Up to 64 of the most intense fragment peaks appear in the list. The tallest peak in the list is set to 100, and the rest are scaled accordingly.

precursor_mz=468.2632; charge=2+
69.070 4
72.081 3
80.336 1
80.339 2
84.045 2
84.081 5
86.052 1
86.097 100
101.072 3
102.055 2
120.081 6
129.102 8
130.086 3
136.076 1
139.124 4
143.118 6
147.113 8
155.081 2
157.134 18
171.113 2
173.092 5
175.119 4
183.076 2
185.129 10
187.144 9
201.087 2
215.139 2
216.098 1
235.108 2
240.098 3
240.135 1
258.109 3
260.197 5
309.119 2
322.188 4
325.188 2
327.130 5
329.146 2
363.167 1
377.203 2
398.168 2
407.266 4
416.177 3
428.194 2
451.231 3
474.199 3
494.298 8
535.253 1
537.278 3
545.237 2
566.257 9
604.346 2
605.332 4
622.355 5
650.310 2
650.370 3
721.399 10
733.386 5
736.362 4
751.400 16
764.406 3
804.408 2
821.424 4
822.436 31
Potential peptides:
#1 LAEQSFLK (about even)
#2 LAEQSFIK (about even)
Fragment matches under the best match:
m/z 84.045: immonium E-H2O
m/z 84.081: immonium K-NH3
m/z 86.097: immonium L/I
m/z 101.072: immonium Q
m/z 102.055: immonium E
m/z 120.081: immonium F
m/z 129.102: y1-H2O
m/z 130.086: y1-NH3
m/z 147.113: y1
m/z 157.134: a2
m/z 185.129: b2
m/z 216.098: int(QS)
m/z 235.108: int(SF)
m/z 260.197: y2
m/z 329.146: int(AEQ)
m/z 363.167: int(QSF)
m/z 407.266: y3
m/z 416.177: int(AEQS)
m/z 494.298: y4
m/z 604.346: y5-H2O
m/z 605.332: y5-NH3
m/z 622.355: y5
m/z 733.386: y6-H2O
m/z 751.400: y6
m/z 822.436: y7
Probable co-eluting peptide: EAGIDEFR, 2+, precursor 468.73. Ions: y1 175.119, b2 201.087, b3 258.109, y2 322.188, y3 451.231, y4 566.257, y6 736.362

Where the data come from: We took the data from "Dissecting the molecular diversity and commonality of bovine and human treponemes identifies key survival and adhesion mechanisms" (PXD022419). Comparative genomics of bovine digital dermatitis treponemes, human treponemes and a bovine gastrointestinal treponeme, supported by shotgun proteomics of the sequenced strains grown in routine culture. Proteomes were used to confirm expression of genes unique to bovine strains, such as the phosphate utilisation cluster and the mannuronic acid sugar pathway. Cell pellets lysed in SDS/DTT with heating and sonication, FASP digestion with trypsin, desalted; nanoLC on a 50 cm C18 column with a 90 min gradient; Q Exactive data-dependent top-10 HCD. Sample details: organism: Treponema phagedenis; material: cell pellet. Proteins were cut into peptides with trypsin. Acquisition was done on Q Exactive.